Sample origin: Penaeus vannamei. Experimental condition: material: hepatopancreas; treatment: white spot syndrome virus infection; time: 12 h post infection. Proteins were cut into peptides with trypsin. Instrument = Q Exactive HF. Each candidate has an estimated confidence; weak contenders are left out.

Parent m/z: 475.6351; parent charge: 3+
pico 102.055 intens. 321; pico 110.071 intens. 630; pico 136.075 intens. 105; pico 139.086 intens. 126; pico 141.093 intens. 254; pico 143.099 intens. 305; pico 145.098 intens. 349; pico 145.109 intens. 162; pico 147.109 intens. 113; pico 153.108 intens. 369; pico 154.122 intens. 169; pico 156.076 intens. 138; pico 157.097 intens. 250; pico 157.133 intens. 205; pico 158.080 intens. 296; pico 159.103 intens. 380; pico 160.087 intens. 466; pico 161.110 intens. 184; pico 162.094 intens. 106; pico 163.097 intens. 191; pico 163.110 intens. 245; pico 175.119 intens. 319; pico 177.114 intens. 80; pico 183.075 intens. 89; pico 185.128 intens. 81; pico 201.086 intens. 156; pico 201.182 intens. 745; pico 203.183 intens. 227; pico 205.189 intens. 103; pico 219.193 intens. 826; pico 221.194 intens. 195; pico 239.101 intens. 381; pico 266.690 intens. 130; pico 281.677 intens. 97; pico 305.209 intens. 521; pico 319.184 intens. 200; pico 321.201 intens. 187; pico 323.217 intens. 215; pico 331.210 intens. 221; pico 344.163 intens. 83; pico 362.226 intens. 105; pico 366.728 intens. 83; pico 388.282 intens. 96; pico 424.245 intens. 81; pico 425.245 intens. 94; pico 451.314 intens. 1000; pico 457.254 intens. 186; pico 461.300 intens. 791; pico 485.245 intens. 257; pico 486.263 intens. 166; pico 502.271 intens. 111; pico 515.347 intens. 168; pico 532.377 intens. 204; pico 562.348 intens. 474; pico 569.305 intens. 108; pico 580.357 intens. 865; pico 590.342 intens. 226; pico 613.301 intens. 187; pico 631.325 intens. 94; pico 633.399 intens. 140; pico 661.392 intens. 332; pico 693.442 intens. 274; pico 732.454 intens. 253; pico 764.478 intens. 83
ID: VK[+304.2054]EAIEK[+304.2054], 95%
Elemental formula: C50[13C]14H113N15[15N]2O18; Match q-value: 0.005; Measured neutral mass: 1423.883 Da
Ions assigned: {"102.06": "immonium E", "266.69": "b2²⁺", "281.68": "y2-H2O²⁺", "305.21": "cleaved tag", "331.21": "b3²⁺", "366.73": "b4²⁺", "451.31": "y1", "515.35": "b2-NH3", "532.38": "b2", "562.35": "y2-H2O", "580.36": "y2", "693.44": "y3", "732.45": "b4", "764.48": "y4"}